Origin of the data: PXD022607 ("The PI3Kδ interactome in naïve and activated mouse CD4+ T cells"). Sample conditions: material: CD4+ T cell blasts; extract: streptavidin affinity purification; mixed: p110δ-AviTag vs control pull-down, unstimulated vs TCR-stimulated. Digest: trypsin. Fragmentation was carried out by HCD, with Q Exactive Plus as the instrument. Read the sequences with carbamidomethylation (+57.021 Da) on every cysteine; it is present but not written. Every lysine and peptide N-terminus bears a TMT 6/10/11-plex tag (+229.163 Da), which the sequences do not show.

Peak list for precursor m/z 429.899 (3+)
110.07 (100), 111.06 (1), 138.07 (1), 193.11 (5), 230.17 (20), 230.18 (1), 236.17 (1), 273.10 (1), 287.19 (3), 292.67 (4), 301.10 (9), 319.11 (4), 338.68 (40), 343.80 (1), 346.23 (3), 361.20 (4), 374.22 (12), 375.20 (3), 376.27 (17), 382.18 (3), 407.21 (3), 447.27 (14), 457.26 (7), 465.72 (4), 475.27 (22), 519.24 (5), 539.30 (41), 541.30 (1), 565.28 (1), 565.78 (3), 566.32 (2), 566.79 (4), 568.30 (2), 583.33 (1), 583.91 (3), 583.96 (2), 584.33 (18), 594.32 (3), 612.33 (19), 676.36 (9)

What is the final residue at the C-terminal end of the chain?
K = lysine.

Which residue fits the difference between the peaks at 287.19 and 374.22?
Between the peaks lies a gap of 87.03, matching serine (S), for which the residue mass is 87.03.

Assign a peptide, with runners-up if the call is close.
GSTHHM[+31.9898]K - good

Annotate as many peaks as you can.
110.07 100 imm H
111.06 1 ?
138.07 1 ?
193.11 5 ?
230.17 20 intact tag
230.18 1 ?
236.17 1 ?
273.10 1 int HM[+31.9898]-CO
287.19 3 b1
292.67 4 ?
301.10 9 int HM[+31.9898]
319.11 4 ?
338.68 40 y3^2+
343.80 1 ?
346.23 3 a2
361.20 4 ?
374.22 12 b2
375.20 3 b5^2+
376.27 17 y1
382.18 3 ?
407.21 3 y4^2+
447.27 14 a3
457.26 7 b3-H2O
465.72 4 ?
475.27 22 b3
519.24 5 ?
539.30 41 y2
541.30 1 ?
565.28 1 ?
565.78 3 ?
566.32 2 ?
566.79 4 ?
568.30 2 ?
583.33 1 ?
583.91 3 ?
583.96 2 ?
584.33 18 a4
594.32 3 b4-H2O
612.33 19 b4
676.36 9 y3

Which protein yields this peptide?
Phosphatidylinositol 4,5-bisphosphate 3-kinase catalytic subunit delta isoform (Pik3cd, O35904), residues 673 to 679 (other genes whose proteins hold it: 1).

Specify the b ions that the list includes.
b1, b2, b3, b4 and b5.

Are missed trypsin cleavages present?
No missed cleavages.